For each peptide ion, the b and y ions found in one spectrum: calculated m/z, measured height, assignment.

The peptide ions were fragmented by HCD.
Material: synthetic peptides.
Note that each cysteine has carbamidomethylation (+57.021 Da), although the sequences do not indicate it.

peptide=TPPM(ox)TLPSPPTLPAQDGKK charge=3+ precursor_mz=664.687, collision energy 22
```text
147.1128 : 14 <y1>
199.1077 : 15 <b2>
296.1605 : 4 <b3>
332.2292 : 2 <y3>
372.2060 : 24 <y7 2+>
428.7480 : 4 <y8 2+>
527.7982 : 2 <y10 2+>
544.2436 : 15 <b5>
575.3148 : 4 <y5>
576.3246 : 100 <y11 2+>
619.8406 : 2 <y12 2+>
657.3276 : 28 <b6>
668.3670 : 24 <y13 2+>
724.9090 : 4 <y14 2+>
743.4046 : 72 <y7>
841.4124 : 43 <b8>
856.4887 : 6 <y8>
897.4769 : 50 <y17 2+>
957.5364 : 7 <y9>
1054.5891 : 25 <y10>
1136.5657 : 8 <b11>
1151.6418 : 2 <y11>
1249.6497 : 6 <b12>
```

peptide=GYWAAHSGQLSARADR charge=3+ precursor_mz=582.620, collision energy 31
```text
175.1190 : 20 <y1>
221.0921 : 6 <b2>
338.1803 : 3 <y6 2+>
407.1714 : 20 <b3>
478.2085 : 11 <b4>
487.2623 : 15 <y9 2+>
530.7783 : 46 <y10 2+>
549.2456 : 5 <b5>
599.3078 : 75 <y11 2+>
634.8264 : 88 <y12 2+>
670.3449 : 100 <y13 2+>
686.3045 : 4 <b6>
763.3846 : 47 <y14 2+>
773.3365 : 4 <b7>
786.3711 : 5 <b15 2+>
```

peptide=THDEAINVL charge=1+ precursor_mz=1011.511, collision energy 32
```text
239.1139 : 51 <b2>
354.1408 : 34 <b3>
483.1834 : 43 <b4>
554.2205 : 100 <b5>
667.3046 : 48 <b6>
781.3475 : 44 <b7>
880.4159 : 36 <b8>
```

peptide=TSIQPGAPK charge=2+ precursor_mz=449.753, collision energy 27
```text
147.1128 : 4 <y1>
189.0870 : 26 <b2>
244.1656 : 23 <y2>
302.1711 : 4 <b3>
315.2027 : 2 <y3>
355.7134 : 9 <y7 2+>
372.2242 : 4 <y4>
399.2294 : 4 <y8 2+>
430.2296 : 8 <b4>
469.2769 : 100 <y5>
597.3355 : 37 <y6>
655.3409 : 3 <b7>
710.4196 : 39 <y7>
797.4516 : 13 <y8>
```